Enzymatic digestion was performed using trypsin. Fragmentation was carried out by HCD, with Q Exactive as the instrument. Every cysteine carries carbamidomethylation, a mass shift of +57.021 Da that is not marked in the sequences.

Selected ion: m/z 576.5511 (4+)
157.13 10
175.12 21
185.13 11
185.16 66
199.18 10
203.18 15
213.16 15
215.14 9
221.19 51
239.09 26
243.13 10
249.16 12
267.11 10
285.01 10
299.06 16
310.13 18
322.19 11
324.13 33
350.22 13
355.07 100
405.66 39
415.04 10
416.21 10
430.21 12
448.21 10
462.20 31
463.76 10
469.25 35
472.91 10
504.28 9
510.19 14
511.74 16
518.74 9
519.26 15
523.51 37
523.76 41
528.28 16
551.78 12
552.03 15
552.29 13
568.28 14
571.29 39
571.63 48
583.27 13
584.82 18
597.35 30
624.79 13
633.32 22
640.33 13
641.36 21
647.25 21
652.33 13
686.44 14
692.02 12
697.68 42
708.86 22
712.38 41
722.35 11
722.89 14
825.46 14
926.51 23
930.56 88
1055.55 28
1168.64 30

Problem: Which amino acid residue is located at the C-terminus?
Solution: The residue is arginine (R).

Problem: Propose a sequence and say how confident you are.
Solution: VIHENEHYIIETLDKFFR (confident, 99%)

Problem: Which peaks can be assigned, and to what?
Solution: y1 = 175.12; y2 = 322.19; y3 = 469.25; y4 = 597.35; y5 = 712.38; y6 = 825.46; y7 = 926.51; y7++ = 463.76; y8 = 1055.55; y8++ = 528.28; y9 = 1168.64; y9++ = 584.82; y10++ = 641.36; y11++ = 722.89; y16+++ = 697.68; y16++++ = 523.51; y17++++ = 551.78; b2 = 213.16; b3 = 350.22; b6 = 722.35; b7++ = 430.21; b8++ = 511.74; b9++ = 568.28; a2 = 185.16; int. HENE = 510.19; y16++++ iso1 = 523.76; y17++++ iso1 = 552.03; y17++++ iso2 = 552.29